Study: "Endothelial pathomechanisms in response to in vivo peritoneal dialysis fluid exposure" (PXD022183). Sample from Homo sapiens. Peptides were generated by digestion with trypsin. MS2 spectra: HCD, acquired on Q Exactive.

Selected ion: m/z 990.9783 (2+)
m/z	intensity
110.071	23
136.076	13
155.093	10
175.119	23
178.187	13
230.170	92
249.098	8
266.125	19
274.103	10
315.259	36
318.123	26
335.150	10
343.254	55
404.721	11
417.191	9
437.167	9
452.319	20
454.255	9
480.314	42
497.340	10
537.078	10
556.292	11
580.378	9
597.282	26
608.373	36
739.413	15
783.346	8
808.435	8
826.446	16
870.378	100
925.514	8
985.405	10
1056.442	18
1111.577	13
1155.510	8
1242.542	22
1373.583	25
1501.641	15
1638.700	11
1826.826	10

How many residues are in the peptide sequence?
Number of residues: 15.

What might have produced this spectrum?
(+229.16)-LHQMSVADSGEYVC(+57.02)R (confident)

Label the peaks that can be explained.
y(1) at 175.12; y(2) at 335.15; y(4) at 597.28; y(6) at 783.35; y(7) at 870.38; y(8) at 985.41; y(9) at 1056.44; y(10) at 1155.51; y(11) at 1242.54; y(12) at 1373.58; y(13) at 1501.64; y(14) at 1638.70; b(1) at 343.25; b(2) at 480.31; b(3) at 608.37; b(4) at 739.41; b(5) at 826.45; b(6) at 925.51; b(8) at 1111.58; b(8)++ at 556.29; y(2)-NH3 at 318.12; y(3)-NH3 at 417.19; b(5)-H2O at 808.44; a(1) at 315.26; a(2) at 452.32; a(3) at 580.38; internal-HQ at 266.13; internal-ADS at 274.10; internal-SGEY at 437.17; imm(H) at 110.07; imm(Y) at 136.08; cleaved tag at 230.17

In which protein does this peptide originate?
Basement membrane-specific heparan sulfate proteoglycan core protein (HSPG2, P98160), residues 2683 to 2697.